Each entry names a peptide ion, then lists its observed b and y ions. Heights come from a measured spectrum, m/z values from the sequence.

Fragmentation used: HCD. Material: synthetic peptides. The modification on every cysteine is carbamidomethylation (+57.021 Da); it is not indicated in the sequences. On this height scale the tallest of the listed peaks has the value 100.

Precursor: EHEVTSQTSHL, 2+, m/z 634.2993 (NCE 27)
267.1088 87.0 (b2)
269.1608 29.0 (y2)
356.1928 13.0 (y3)
396.1514 59.0 (b3)
457.2405 14.0 (y4)
495.2198 23.0 (b4)
568.7520 27.0 (b10^2+)
569.7780 45.0 (y10^2+)
585.2991 7.0 (y5)
596.2675 8.0 (b5)
672.3311 37.0 (y6)
683.2995 2.0 (b6)
773.3788 85.0 (y7)
811.3581 5.0 (b7)
872.4472 66.0 (y8)
912.4058 4.0 (b8)
999.4378 8.0 (b9)
1001.4898 100.0 (y9)

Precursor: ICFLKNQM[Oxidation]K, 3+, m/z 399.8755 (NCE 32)
147.1128 100.0 (y1)
274.1220 37.1 (b2)
294.1482 34.8 (y2)
331.6884 1.1 (b5^2+)
332.6760 21.4 (y5^2+)
389.2180 34.8 (y6^2+)
421.1904 54.0 (b3)
462.7522 37.1 (y7^2+)
536.2497 69.7 (y4)
542.7675 49.4 (y8^2+)
664.3447 79.8 (y5)
777.4287 47.2 (y6)
924.4971 6.7 (y7)

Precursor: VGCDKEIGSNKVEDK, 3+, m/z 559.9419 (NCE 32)
147.1128 15.0 (y1)
157.0972 13.0 (b2)
262.1397 30.0 (y2)
309.6765 2.0 (y5^2+)
317.1278 5.0 (b3)
345.1498 2.0 (b6^2+)
366.6980 4.0 (y6^2+)
391.1823 9.0 (y3)
410.2140 6.0 (y7^2+)
430.2025 1.0 (b8^2+)
432.1548 4.0 (b4)
438.7247 10.0 (y8^2+)
490.2508 20.0 (y4)
495.2667 12.0 (y9^2+)
559.7880 7.0 (y10^2+)
594.7875 4.0 (b11^2+)
618.3457 6.0 (y5)
623.8355 11.0 (y11^2+)
644.3217 6.0 (b12^2+)
681.3490 17.0 (y12^2+)
689.2923 19.0 (b6)
708.8430 11.0 (b13^2+)
732.3887 7.0 (y6)
761.3643 29.0 (y13^2+)
766.3565 15.0 (b14^2+)
789.8751 100.0 (y14^2+)
802.3763 8.0 (b7)
819.4207 7.0 (y7)
859.3978 7.0 (b8)
876.4421 26.0 (y8)
946.4299 3.0 (b9)
989.5262 8.0 (y9)
1060.4728 3.0 (b10)
1118.5688 6.0 (y10)
1188.5677 2.0 (b11)

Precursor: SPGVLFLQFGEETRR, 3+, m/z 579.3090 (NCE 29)
175.1190 4.0 (y1)
185.0921 14.0 (b2)
242.1135 18.0 (b3)
341.1819 10.0 (b4)
432.2677 2.0 (y3)
454.2660 3.0 (b5)
511.7543 6.0 (y8^2+)
561.3104 3.0 (y4)
568.2964 16.0 (y9^2+)
641.8306 49.0 (y10^2+)
698.3726 100.0 (y11^2+)
747.3744 2.0 (y6)
747.9068 19.0 (y12^2+)
776.4175 96.0 (y13^2+)
824.9439 7.0 (y14^2+)
1046.5669 3.0 (b10)

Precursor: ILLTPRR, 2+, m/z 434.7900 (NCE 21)
175.1190 49.0 (y1)
227.1754 100.0 (b2)
265.1639 20.0 (y4^2+)
321.7059 59.0 (y5^2+)
340.2595 21.0 (b3)
378.2480 67.0 (y6^2+)
428.2728 87.0 (y3)
441.3072 19.0 (b4)
529.3205 45.0 (y4)
642.4045 98.0 (y5)
694.4610 31.0 (b6)
755.4886 10.0 (y6)

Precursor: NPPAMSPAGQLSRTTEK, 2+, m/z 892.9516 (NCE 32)
147.1128 2.0 (y1)
212.1030 12.0 (b2)
276.1554 2.0 (y2)
309.1557 8.0 (b3)
377.2031 1.0 (y3)
380.1928 10.0 (b4)
478.2508 2.0 (y4)
511.2333 7.0 (b5)
594.3226 5.0 (y11^2+)
598.2654 6.0 (b6)
634.3519 2.0 (y5)
637.8386 5.0 (y12^2+)
703.3588 4.0 (y13^2+)
721.3839 4.0 (y6)
738.8774 3.0 (y14^2+)
787.4037 37.0 (y15^2+)
819.8989 2.0 (b16^2+)
834.4680 3.0 (y7)
835.9302 100.0 (y16^2+)
962.5266 2.0 (y8)
1019.5480 6.0 (y9)
1090.5851 2.0 (y10)
1187.6378 40.0 (y11)
1274.6699 24.0 (y12)
1405.7104 10.0 (y13)
1476.7476 10.0 (y14)
1573.8003 35.0 (y15)

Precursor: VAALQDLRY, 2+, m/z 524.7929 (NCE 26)
171.1128 55.0 (b2)
182.0812 4.0 (y1)
242.1499 50.0 (b3)
338.1823 7.0 (y2)
347.6796 7.0 (y5^2+)
355.2340 9.0 (b4)
404.2216 11.0 (y6^2+)
434.2560 7.0 (b8^2+)
439.7402 12.0 (y7^2+)
451.2664 18.0 (y3)
475.2587 5.0 (y8^2+)
483.2926 3.0 (b5)
566.2933 31.0 (y4)
598.3195 3.0 (b6)
694.3519 87.0 (y5)
807.4359 46.0 (y6)
867.5047 2.0 (b8)
878.4730 100.0 (y7)
949.5101 35.0 (y8)

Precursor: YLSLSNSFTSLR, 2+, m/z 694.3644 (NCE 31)
175.1190 6.0 (y1)
277.1547 31.0 (b2)
288.2030 2.0 (y2)
364.1867 16.0 (b3)
375.2350 6.0 (y3)
476.2827 8.0 (y4)
623.3511 10.0 (y5)
710.3832 15.0 (y6)
824.4261 23.0 (y7)
911.4581 67.0 (y8)
912.4462 12.0 (b8)
1024.5422 22.0 (y9)
1111.5742 100.0 (y10)
1224.6583 5.0 (y11)

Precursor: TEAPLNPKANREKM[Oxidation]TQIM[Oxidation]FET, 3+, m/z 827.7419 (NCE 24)
120.0655 6.2 (y1)
231.0975 100.0 (b2)
302.1347 33.3 (b3)
396.1765 6.2 (y3)
512.2715 2.1 (b5)
543.2119 4.2 (y4)
626.3144 4.2 (b6)
798.9117 2.1 (b14^2+)
913.4649 4.2 (b16^2+)
928.4557 8.3 (y15^2+)
970.0069 6.2 (b17^2+)
1043.5247 8.3 (b18^2+)
1090.5455 12.5 (y18^2+)
1117.0588 2.1 (b19^2+)

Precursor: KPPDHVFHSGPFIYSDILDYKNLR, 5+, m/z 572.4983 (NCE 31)
175.1190 11.0 (y1)
226.1550 7.0 (b2)
288.1505 4.0 (b5^2+)
288.2030 5.0 (y2)
347.2057 24.0 (y5^2+)
368.1858 5.0 (b10^3+)
400.5367 2.0 (b11^3+)
402.2459 17.0 (y3)
404.7192 8.0 (y6^2+)
438.2347 5.0 (b4)
449.5595 2.0 (b12^3+)
461.2613 25.0 (y7^2+)
467.2454 5.0 (y11^3+)
479.7483 5.0 (b8^2+)
517.8033 29.0 (y8^2+)
523.2643 6.0 (b9^2+)
530.3409 17.0 (y4)
551.7751 41.0 (b10^2+)
575.3168 38.0 (y9^2+)
586.3138 4.0 (y14^3+)
600.3015 13.0 (b11^2+)
618.8328 100.0 (y10^2+)
673.8356 98.0 (b12^2+)
684.3510 1.0 (b18^3+)
693.4042 33.0 (y5)
700.3644 79.0 (y11^2+)
730.3777 33.0 (b13^2+)
756.9065 6.0 (y12^2+)
808.4312 57.0 (y6)
811.9094 2.0 (b14^2+)
821.4304 4.0 (b7)
912.9388 2.0 (b16^2+)
921.5153 40.0 (y7)
958.4894 5.0 (b8)
1034.5994 6.0 (y8)
1045.5214 3.0 (b9)
1102.5428 2.0 (b10)
1149.6262 5.0 (y9)
1236.6583 7.0 (y10)

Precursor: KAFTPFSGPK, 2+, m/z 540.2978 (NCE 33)
147.1128 3.0 (y1)
200.1394 11.0 (b2)
244.1656 11.0 (y2)
301.1870 18.0 (y3)
316.6738 2.0 (y6^2+)
347.2078 5.0 (b3)
388.2191 19.0 (y4)
448.2554 5.0 (b4)
467.2451 1.0 (b9^2+)
535.2875 5.0 (y5)
632.3402 93.0 (y6)
733.3879 41.0 (y7)
836.4301 8.0 (b8)
880.4564 92.0 (y8)
933.4828 8.0 (b9)
951.4935 100.0 (y9)

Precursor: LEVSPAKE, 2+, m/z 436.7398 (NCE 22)
148.0604 4.0 (y1)
243.1339 82.0 (b2)
276.1554 3.0 (y2)
315.6765 3.0 (y6^2+)
342.2024 11.0 (b3)
429.2344 5.0 (b4)
444.2453 22.0 (y4)
531.2773 38.0 (y5)
597.3243 2.0 (b6)
630.3457 100.0 (y6)
725.4192 2.0 (b7)
759.3883 17.0 (y7)